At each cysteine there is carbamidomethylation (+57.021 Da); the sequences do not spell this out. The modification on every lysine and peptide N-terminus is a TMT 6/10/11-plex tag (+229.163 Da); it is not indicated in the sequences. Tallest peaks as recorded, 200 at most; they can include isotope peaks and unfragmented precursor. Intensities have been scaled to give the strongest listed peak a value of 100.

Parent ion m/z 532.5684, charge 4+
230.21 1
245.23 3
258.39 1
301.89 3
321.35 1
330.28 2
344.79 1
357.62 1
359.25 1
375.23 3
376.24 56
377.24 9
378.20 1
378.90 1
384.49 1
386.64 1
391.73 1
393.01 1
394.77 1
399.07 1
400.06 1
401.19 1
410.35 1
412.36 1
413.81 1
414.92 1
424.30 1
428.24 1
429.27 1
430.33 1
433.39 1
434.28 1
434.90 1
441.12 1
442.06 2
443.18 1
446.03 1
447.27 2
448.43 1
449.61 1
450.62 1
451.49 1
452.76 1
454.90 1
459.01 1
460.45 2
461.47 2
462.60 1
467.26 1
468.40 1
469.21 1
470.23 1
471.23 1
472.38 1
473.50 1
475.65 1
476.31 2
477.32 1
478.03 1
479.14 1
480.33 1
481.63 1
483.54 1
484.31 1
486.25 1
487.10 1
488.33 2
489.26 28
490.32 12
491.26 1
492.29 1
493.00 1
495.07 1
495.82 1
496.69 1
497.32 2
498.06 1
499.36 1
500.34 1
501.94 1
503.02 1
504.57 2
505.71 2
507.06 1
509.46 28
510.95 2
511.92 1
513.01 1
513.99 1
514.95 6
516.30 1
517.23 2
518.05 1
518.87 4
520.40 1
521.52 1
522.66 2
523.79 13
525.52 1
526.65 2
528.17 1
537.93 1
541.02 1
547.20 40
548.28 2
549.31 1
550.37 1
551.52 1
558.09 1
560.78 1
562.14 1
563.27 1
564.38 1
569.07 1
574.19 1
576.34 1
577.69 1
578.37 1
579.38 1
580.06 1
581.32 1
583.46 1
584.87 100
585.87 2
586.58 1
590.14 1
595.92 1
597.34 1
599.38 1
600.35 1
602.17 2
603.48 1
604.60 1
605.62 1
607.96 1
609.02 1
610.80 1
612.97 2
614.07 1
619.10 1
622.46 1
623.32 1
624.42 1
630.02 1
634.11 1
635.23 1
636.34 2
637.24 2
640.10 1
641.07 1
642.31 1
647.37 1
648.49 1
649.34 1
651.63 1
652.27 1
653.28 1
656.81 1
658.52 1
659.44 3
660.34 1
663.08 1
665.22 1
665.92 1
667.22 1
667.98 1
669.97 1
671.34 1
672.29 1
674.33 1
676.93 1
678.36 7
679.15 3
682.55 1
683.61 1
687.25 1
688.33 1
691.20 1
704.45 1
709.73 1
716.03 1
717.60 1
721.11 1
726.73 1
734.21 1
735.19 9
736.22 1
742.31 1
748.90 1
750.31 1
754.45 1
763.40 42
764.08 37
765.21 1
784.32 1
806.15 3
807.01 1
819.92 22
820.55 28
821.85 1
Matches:
* SALSGHLETVMLGLLK (firm, 98%)
Formula: C90[13C]8H169N21[15N]2O26S | Calculated mass: 2126.2539 Da | Precursor mass error: -4.4 ppm | Bond coverage: 6 of 15 | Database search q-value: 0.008 | Taxon: Rattus norvegicus | Measured neutral mass: 2126.244 Da
Marked peaks: {"245.23": "y2 2+", "301.89": "y3 2+", "330.28": "y4 2+", "376.24": "y1", "377.24": "y1 isotope", "489.26": "y2", "490.32": "y2 isotope", "612.97": "b10 2+", "659.44": "y4", "660.34": "y4 isotope", "678.36": "b11 2+", "735.19": "b12 2+", "763.40": "b13 2+", "819.92": "b14 2+"}

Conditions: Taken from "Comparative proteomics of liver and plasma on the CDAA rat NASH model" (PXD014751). The origin of the sample is Rattus norvegicus. Sample details: strain: Han Wistar (RjHan:WI); time: 12 weeks on diet; diet: CDAA and CSAA animals mixed in one TMT plex. Protein digestion was performed with trypsin. Acquisition: CID on Orbitrap Fusion Lumos. Fragment tolerance: 0.5 m/z.